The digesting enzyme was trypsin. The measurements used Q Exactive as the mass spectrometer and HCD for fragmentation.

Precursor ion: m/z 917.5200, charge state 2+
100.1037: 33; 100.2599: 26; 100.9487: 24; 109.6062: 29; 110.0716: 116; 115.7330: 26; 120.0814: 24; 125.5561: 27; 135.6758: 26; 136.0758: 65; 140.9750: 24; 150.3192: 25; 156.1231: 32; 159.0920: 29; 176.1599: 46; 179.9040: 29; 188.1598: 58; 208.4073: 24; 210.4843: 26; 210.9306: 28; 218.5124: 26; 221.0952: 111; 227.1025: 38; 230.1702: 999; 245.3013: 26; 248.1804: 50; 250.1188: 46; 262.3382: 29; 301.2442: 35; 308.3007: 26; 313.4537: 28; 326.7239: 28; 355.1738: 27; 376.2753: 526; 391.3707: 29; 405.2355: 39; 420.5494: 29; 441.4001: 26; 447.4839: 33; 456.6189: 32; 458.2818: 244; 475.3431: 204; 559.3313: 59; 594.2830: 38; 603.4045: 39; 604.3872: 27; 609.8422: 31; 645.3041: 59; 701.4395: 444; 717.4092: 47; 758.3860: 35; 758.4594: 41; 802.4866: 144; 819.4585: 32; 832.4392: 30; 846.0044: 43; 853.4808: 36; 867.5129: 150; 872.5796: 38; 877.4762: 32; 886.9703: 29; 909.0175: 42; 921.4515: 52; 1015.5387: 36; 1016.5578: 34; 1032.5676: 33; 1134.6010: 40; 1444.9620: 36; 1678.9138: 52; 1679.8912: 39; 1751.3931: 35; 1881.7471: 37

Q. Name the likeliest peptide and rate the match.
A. (tmt)-K(succ)TWSTVTPEVK(tmt)
Est. probability: 0.90

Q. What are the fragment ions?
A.
230.1702,cleaved tag
376.2753,y1
701.4395,y4
458.2818,b1
475.3431,y2
802.4866,y5
559.3313,b2
717.4092,a3
1015.5387,b6-NH3
832.4392,b4
159.0920,W immonium
604.3872,y3

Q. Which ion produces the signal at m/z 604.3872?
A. mz=604.3872; ion=y3; description=the last 3 residues (EVK), charge 1+